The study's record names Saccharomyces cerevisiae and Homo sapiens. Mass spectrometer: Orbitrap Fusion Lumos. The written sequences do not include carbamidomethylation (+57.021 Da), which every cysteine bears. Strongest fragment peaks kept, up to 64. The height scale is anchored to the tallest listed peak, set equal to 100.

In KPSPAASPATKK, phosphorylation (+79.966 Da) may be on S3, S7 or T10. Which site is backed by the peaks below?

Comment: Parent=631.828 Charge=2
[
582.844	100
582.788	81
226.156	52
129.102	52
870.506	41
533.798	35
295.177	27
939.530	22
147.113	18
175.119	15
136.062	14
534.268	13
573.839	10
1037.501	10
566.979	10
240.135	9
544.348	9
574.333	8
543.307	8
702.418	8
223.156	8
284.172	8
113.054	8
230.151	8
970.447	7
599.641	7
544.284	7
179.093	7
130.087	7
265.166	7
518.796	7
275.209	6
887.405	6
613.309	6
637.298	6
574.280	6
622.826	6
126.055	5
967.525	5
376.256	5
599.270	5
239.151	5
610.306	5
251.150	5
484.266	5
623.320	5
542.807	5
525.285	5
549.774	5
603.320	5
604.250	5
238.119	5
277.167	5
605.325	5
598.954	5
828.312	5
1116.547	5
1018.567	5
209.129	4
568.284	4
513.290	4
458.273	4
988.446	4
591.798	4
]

Result: site S3, KPS(+79.97)PAASPATKK. Placement on S3 fits y7 at 702.418 and y9 at 870.506; placement on S7 does not. Evidence: y5 at 544.348, y7 at 702.418 and y9 at 870.506. Fits S3. Does not fit T10.

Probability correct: 98%
Fragment ions:
mz,ion
582.844,precursor-H3PO4++
226.156,b2
129.102,y1-H2O
870.506,y9
295.177,b3-H3PO4
939.530,y10-H3PO4
147.113,y1
1037.501,y10
240.135,int PAA
544.348,y5
702.418,y7
230.151,int TK
970.447,b10-H2O
130.087,y1-NH3
518.796,y11-H3PO4++
275.209,y2
887.405,b9
622.826,precursor-H2O++
376.256,y3
623.320,precursor-NH3++
549.774,b11-H2O++
1116.547,b11
1018.567,b11-H3PO4
209.129,b2-NH3
988.446,b10